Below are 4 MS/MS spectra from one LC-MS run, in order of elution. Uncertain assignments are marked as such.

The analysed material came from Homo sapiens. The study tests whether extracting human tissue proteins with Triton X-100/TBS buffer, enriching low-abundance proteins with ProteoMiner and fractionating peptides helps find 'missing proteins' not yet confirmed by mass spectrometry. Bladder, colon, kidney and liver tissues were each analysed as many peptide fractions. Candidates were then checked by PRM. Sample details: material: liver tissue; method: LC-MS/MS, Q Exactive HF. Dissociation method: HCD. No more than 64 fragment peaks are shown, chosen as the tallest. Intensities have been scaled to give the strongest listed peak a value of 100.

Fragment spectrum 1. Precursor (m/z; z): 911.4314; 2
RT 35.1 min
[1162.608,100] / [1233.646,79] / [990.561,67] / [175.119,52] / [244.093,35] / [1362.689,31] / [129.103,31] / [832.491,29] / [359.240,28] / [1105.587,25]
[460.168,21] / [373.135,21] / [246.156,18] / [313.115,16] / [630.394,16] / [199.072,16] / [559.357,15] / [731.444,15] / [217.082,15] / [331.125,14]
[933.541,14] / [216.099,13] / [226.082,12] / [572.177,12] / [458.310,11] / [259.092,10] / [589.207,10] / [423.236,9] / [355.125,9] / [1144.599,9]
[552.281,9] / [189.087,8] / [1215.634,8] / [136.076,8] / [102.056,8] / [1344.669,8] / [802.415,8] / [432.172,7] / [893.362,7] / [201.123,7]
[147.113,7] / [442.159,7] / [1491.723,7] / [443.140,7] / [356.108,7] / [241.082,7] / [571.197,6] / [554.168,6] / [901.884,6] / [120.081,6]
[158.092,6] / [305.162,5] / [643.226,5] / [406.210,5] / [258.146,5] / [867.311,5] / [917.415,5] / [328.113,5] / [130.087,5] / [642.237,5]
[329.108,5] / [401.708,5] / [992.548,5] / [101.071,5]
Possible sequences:
1) N[+0.9840]TNEEAGDGTTTATVLAR, uncertain
2) NTN[+0.9840]EEAGDGTTTATVLAR, uncertain
The fragments leave the site open.
Annotated peaks (first sequence): 1162.608 [y12], 1233.646 [y13], 990.561 [y10], 175.119 [y1], 244.093 [int(NE)], 1362.689 [y14], 832.491 [y8], 359.240 [y3], 1105.587 [y11], 460.168 [b4], 373.135 [int(NEE)], 246.156 [y2], 313.115 [b3-H2O], 630.394 [y6], 199.072 [b2-H2O], 559.357 [y5], 731.444 [y7], 217.082 [b2], 331.125 [b3], 933.541 [y9], 216.099 [int(TN)], 226.082 [int(NE-H2O)], 458.310 [y4], 259.092 [int(EE)], 589.207 [b5], 355.125 [int(NEE-H2O)], 1144.599 [y12-H2O], 189.087 [a2], 1215.634 [y13-H2O], 102.056 [imm E], 1344.669 [y14-H2O], 432.172 [a4], 201.123 [int(TV)], 442.159 [b4-H2O], 1491.723 [y15], 443.140 [b4-NH3], 241.082 [int(EE-H2O)], 571.197 [b5-H2O], 158.092 [y1-NH3], 643.226 [b6-NH3], 642.237 [b6-H2O]

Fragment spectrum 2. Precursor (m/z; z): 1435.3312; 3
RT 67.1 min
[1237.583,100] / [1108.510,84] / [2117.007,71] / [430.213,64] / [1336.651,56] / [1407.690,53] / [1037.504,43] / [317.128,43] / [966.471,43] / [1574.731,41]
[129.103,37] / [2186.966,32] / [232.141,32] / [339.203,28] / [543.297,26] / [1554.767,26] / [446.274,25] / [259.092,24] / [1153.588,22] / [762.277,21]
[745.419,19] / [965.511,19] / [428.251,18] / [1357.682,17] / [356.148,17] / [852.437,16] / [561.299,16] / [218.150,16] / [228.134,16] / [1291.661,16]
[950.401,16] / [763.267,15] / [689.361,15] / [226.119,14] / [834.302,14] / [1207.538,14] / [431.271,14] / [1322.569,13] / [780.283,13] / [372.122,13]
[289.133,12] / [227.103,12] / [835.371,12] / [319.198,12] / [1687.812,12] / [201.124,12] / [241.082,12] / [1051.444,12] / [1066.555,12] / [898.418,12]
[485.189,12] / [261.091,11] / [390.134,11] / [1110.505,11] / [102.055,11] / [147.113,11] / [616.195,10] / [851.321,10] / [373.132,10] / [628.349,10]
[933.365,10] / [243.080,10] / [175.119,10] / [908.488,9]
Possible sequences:
1) C[+57.0215]EVDALKGTNESLERQMREMEENFAVEAANYQDTIGR, probable
Annotated peaks: 1237.583 [y11], 1336.651 [y12], 1407.690 [y13], 1037.504 [y9], 966.471 [y8], 2186.966 [y19], 232.141 [y2], 543.297 [y5-H2O], 1554.767 [y14], 446.274 [y4], 428.251 [int(DALK)], 561.299 [y5], 689.361 [y6], 372.122 [int(EME-H2O)], 390.134 [int(EME)], 102.055 [imm E], 175.119 [y1]

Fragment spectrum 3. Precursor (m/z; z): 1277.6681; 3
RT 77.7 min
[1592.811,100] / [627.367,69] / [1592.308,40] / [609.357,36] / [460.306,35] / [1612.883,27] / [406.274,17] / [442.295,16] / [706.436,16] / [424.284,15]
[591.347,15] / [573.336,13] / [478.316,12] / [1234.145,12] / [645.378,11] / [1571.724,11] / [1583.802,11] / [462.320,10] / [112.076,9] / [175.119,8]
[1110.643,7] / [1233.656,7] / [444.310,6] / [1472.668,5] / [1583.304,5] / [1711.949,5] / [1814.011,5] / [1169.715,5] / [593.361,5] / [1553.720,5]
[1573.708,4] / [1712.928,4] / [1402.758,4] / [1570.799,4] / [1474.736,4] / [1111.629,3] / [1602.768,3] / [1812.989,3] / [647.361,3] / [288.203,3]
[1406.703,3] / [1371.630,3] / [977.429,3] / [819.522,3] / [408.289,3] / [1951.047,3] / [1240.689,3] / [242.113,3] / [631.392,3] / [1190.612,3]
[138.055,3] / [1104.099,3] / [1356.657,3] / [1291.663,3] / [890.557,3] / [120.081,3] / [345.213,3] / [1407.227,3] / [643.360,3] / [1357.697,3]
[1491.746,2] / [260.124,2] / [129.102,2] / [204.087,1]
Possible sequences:
1) LYASGRTTGIVMDSGDGVTHTVPIYEGYALPHAILR, probable
Annotated peaks: 1592.811 [y30++ 13C], 1592.308 [y30++], 1612.883 [y14], 706.436 [y6], 1583.802 [y30-NH3++], 175.119 [y1], 1110.643 [y10], 1233.656 [y23++], 1583.304 [y30-H2O++], 1711.949 [y15], 1402.758 [y12], 1602.768 [b31-H2O++], 1812.989 [y16], 288.203 [y2], 819.522 [y7], 242.113 [int(TTG-H2O)], 1104.099 [y20++], 1356.657 [y25++], 890.557 [y8], 345.213 [y6-NH3++], 260.124 [int(TTG)]

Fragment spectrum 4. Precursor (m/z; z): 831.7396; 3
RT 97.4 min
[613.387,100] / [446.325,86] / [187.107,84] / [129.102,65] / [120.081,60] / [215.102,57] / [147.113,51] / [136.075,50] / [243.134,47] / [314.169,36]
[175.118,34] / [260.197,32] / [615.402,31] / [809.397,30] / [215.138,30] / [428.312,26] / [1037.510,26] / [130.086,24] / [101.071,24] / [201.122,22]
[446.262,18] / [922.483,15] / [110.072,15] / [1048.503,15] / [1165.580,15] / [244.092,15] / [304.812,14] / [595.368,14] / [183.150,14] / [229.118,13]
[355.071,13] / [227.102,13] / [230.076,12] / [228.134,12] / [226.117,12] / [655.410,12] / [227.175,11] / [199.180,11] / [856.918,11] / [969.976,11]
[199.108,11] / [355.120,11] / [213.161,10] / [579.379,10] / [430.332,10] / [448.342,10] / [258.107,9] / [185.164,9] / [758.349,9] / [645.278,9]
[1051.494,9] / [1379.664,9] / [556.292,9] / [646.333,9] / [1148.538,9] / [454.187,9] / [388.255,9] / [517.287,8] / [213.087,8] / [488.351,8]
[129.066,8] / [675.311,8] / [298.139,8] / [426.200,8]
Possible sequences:
1) DVVSEDLVQQDVQDLYEAGELK isolated at M+1, probable
Annotated peaks: 187.107 [a2], 129.102 [y1-H2O], 215.102 [b2], 147.113 [y1], 136.075 [imm Y], 314.169 [b3], 260.197 [y2], 809.397 [y7], 1037.510 [y9], 130.086 [y1-NH3], 101.071 [imm Q], 446.262 [y4], 922.483 [y8], 1165.580 [y10], 258.107 [int(EAG)], 758.349 [b7], 645.278 [b6], 1379.664 [y12], 646.333 [y6], 1148.538 [y10-NH3]